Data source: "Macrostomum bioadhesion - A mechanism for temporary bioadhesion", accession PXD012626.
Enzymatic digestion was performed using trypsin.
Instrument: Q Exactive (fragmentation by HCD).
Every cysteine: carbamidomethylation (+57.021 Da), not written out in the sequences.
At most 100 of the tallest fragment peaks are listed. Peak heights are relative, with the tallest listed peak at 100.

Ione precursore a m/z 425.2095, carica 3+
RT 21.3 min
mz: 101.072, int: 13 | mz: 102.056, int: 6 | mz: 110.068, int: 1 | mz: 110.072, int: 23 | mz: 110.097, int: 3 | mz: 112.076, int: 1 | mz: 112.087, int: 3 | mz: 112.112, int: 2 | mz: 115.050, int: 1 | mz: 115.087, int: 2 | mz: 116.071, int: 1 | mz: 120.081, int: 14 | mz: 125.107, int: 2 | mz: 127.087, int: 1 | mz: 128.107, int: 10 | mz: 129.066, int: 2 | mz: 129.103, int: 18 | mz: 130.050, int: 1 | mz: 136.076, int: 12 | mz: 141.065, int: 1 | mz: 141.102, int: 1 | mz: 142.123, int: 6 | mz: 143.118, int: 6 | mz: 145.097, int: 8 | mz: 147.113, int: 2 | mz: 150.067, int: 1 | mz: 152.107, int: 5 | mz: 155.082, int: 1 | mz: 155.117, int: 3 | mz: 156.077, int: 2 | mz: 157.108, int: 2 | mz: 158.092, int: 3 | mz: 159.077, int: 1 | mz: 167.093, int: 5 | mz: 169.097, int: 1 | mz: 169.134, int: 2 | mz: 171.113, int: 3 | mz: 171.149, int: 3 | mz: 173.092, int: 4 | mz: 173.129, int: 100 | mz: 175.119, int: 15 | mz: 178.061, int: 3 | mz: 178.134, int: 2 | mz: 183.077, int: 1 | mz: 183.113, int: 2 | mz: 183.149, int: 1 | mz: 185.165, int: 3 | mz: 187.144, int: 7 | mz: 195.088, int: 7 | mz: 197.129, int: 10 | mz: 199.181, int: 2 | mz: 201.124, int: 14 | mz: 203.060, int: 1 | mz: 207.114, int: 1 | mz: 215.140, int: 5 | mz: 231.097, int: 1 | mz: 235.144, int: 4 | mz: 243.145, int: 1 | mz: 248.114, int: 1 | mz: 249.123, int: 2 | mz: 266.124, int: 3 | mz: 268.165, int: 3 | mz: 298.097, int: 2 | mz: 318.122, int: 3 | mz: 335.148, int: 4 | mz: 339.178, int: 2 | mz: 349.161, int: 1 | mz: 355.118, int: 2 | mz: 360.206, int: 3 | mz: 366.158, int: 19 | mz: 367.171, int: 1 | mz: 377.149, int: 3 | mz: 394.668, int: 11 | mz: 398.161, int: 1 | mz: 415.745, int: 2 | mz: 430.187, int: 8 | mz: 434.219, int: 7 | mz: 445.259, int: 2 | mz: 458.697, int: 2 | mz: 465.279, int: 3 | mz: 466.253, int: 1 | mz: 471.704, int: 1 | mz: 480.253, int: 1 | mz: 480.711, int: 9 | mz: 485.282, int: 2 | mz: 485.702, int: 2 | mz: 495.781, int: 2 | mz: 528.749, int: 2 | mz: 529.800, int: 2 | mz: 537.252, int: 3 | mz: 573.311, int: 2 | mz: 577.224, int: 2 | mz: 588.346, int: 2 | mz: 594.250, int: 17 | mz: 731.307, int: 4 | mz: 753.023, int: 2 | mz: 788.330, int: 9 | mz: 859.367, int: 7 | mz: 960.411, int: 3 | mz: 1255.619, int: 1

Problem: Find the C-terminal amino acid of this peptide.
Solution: Arginine, i.e. R.

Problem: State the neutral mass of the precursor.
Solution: 1272.607 Da [(m/z − 1.00728) × 3].

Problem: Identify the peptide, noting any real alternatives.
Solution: TVLTAGHCVCR
Est. probability: 0.99

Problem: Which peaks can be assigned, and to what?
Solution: int(AG-CO) = 101.072; imm(H) = 110.072; imm(R-NH3) = 112.087; int(AG) = 129.066; int(TA-CO) = 145.097; int(TA-H2O) = 155.082; y1-H2O = 157.108; y1-NH3 = 158.092; int(GH-CO) = 167.093; int(TA) = 173.092; a2 = 173.129; y1 = 175.119; b2-H2O = 183.113; int(LT-CO) = 187.144; int(GH) = 195.088; int(LT-H2O) = 197.129; b2 = 201.124; int(LT) = 215.140; int(AGH) = 266.124; int(HC) = 298.097; y2-NH3 = 318.122; y2 = 335.148; int(GHC) = 355.118; y5(2+) = 366.158; int(TAGH) = 367.171; y6(2+) = 394.668; y7(2+) = 430.187; y3 = 434.219; y8-H2O(2+) = 471.704; y8(2+) = 480.711; y9(2+) = 537.252; y4-NH3 = 577.224; y4 = 594.250; y5 = 731.307; y6 = 788.330; y7 = 859.367; y8 = 960.411